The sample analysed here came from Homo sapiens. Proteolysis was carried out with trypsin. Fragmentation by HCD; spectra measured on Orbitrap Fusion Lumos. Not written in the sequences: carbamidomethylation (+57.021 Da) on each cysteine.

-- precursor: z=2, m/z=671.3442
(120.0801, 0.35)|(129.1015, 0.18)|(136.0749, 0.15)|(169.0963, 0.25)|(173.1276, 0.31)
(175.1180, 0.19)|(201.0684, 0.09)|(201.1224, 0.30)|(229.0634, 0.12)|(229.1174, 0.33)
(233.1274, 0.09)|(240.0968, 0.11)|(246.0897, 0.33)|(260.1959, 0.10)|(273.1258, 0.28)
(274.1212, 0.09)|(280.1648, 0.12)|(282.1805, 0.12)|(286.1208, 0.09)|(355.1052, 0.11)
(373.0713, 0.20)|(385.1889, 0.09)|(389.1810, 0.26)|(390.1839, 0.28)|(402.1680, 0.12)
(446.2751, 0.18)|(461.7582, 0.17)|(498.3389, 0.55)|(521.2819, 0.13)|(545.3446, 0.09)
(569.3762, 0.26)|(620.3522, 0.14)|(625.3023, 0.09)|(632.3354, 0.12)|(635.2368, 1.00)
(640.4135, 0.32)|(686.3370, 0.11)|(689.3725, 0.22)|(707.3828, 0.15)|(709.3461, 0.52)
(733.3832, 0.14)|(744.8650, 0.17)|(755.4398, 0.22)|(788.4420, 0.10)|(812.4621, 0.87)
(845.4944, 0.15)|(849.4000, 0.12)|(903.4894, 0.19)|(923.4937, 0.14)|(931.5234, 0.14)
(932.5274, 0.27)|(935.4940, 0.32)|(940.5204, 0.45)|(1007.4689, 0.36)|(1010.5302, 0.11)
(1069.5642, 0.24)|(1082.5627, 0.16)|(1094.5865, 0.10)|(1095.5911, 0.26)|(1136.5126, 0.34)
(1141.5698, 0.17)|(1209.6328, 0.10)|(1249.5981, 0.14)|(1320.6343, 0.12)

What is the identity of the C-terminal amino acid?
The residue is arginine (R).

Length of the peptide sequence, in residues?
Residue count: 12.

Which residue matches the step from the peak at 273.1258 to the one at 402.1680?
Peak-to-peak difference 129.0422; matches glutamate (E), residue mass 129.0426.

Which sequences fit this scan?
(ac)-MVEQGDAAPLLR, very high

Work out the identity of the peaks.
- y1+, 175.1180
- y4+, 498.3389
- y5+, 569.3762
- y6+, 640.4135
- y7+, 755.4398
- y8+, 812.4621
- y9+, 940.5204
- y10+, 1069.5642
- b2+, 273.1258
- b3+, 402.1680
- y9-NH3+, 923.4937
- y9-H2O++, 461.7582
- internal-APL, 282.1805

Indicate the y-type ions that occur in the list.
y1, y4, y5, y6, y7, y8, y9 and y10.

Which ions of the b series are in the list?
b2 and b3.

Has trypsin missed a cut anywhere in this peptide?
None.